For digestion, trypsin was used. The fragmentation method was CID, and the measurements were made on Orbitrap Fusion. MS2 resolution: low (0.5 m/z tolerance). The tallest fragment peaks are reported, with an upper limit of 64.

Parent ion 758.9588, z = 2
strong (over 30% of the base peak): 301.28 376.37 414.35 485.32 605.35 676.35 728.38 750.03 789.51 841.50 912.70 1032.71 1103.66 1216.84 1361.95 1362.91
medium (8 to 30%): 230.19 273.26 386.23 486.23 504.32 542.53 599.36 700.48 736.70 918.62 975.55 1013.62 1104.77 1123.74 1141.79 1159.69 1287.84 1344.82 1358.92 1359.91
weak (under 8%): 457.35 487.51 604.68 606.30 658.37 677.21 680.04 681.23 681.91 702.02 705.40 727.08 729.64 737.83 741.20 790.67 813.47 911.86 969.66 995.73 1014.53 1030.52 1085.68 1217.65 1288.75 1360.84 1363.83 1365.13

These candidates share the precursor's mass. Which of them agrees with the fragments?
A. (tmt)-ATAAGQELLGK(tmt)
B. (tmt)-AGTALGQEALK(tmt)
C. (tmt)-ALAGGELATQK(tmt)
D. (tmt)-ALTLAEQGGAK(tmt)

C, i.e. (tmt)-ALAGGELATQK(tmt). Compare the matched b and y ions: 6 for A, 6 for B, 20 for C and 8 for D.

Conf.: almost certain
Identified fragments:
376.37: y1
504.32: y2
605.35: y3
676.35: y4
789.51: y5
918.62: y6
975.55: y7
1032.71: y8
1103.66: y9
1216.84: y10
301.28: b1
414.35: b2
485.32: b3
542.53: b4
599.36: b5
728.38: b6
841.50: b7
912.70: b8
1013.62: b9
1141.79: b10
658.37: y4-H2O
1085.68: y9-H2O
995.73: b9-H2O
1123.74: b10-H2O
273.26: a1
386.23: a2
457.35: a3
700.48: a6
813.47: a7
750.03: parent-H2O(2+)
486.23: b3 isotope
606.30: y3 isotope
677.21: y4 isotope
790.67: y5 isotope
1104.77: y9 isotope
1217.65: y10 isotope